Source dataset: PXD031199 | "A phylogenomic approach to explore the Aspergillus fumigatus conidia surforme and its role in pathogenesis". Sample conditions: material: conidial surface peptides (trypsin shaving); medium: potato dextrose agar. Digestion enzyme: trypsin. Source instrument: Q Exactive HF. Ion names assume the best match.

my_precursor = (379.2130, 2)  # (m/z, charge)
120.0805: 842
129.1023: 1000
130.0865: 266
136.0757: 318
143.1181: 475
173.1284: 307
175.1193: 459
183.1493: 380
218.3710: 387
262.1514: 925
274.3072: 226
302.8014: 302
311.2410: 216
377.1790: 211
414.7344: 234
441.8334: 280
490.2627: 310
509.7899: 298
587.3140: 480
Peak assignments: 175.1193 = y1, 262.1514 = y2, 377.1790 = y3, 490.2627 = y4, 587.3140 = y5, 143.1181 = a2
Candidates, best first:
1) GLPLDSR: 99%
Molecular formula: C32H56N10O11
Monoisotopic mass: 756.4130 Da
Intensity explained: 36%
Cleavages seen: 5 of 6
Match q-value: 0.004
Measured neutral mass: 756.411 Da
Termini: one end was not made by the enzyme
Stretches of unproven order: G1-L2